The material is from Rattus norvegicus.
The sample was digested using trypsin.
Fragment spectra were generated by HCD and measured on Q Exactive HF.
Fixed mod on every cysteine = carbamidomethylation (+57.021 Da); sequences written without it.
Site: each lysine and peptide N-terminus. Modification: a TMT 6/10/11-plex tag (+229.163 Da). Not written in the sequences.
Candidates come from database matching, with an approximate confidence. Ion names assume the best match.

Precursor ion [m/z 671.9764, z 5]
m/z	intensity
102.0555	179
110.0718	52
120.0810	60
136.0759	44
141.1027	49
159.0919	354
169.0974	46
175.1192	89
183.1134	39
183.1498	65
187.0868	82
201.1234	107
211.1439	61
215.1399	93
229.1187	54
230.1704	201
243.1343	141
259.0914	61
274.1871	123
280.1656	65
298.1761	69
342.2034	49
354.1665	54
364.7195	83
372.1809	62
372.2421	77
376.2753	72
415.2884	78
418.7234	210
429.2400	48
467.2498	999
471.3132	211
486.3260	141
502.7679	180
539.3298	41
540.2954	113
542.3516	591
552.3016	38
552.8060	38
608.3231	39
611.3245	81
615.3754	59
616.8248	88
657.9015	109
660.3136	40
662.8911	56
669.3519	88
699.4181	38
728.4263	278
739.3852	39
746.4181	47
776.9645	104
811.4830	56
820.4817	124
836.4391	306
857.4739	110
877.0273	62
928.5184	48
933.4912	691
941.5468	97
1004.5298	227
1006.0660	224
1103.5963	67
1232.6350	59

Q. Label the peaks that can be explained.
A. 102.0555: imm(E), 110.0718: imm(H), 141.1027: internal AP-CO, 159.0919: imm(W), 169.0974: internal AP, 175.1192: y1, 183.1134: internal LS-H2O, 183.1498: internal PL-CO, 201.1234: internal LS, 211.1439: internal PL, 215.1399: internal IE-CO, 229.1187: internal EV, 230.1704: whole tag, 243.1343: internal IE, 259.0914: internal EE, 274.1871: y2, 280.1656: internal PLS-H2O, 298.1761: internal PLS, 342.2034: internal IEV, 372.2421: b2, 415.2884: internal GK, 418.7234: y7++, 467.2498: y8++, 471.3132: b3, 486.3260: internal AGK, 502.7679: y9++, 540.2954: y4, 542.3516: b4, 552.3016: y10++, 552.8060: y10++ M+1, 611.3245: y5, 616.8248: y11++, 660.3136: internal PPQAHE, 662.8911: b9-H2O++, 728.4263: b5, 739.3852: y6, 776.9645: b11++, 811.4830: b12-H2O++, 820.4817: b12++, 836.4391: y7, 857.4739: b6, 877.0273: b13++, 928.5184: b7, 933.4912: y8, 941.5468: b14++, 1004.5298: y9, 1006.0660: b15++, 1103.5963: y10, 1232.6350: y11

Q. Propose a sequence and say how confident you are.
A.
  AAVAWEAGKPLSIEEIEVAPPQAHEVR 99%

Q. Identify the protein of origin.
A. Alcohol dehydrogenase class-3 (Adh5, P12711), residues 10 to 36 (other genes whose proteins hold it: 1).

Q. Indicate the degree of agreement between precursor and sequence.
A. Theoretical m/z = 671.9741, thus error = +3.4 ppm.

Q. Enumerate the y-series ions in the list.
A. y1, y2, y4, y5, y6, y7, y8, y9, y10 and y11.

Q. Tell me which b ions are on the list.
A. b2, b3, b4, b5, b6, b7, b11, b12, b13, b14 and b15.